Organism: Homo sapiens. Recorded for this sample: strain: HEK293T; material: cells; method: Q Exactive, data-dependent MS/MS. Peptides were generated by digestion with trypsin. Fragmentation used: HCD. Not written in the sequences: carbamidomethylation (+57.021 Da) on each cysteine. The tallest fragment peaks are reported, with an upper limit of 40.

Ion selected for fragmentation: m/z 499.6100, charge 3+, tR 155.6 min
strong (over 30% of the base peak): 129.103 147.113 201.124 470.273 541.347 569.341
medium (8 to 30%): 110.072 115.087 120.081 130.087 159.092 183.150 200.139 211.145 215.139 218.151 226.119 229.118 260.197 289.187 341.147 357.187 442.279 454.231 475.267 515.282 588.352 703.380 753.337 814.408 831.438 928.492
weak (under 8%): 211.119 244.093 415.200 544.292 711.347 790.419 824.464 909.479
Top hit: ARELVPQDLWAAK
Estimated probability: 90%
Error: -4.4 ppm | Cleavages seen: 10 of 12 | Protein match: Integrator complex subunit 10 (INTS10, Q9NVR2) | Species: Homo sapiens | Neutral mass: 1495.808 Da | Residues whose order the peaks leave open: A1-E3
Identified fragments: 129.103 (y1-H2O) | 130.087 (y1-NH3) | 147.113 (y1) | 159.092 (Imm-W) | 200.139 (y2-H2O) | 201.124 (y2-NH3) | 211.119 (b2-NH3) | 218.151 (y2) | 226.119 (internal PQ) | 229.118 (internal DL) | 244.093 (internal QD) | 289.187 (y3) | 341.147 (internal PQD) | 357.187 (b3) | 415.200 (internal DLW) | 442.279 (a4) | 454.231 (internal PQDL) | 470.273 (b4) | 475.267 (y4) | 541.347 (a5) | 569.341 (b5) | 588.352 (y5) | 703.380 (y6) | 711.347 (internal PQDLWA) | 814.408 (y7-NH3) | 831.438 (y7) | 909.479 (b8) | 928.492 (y8)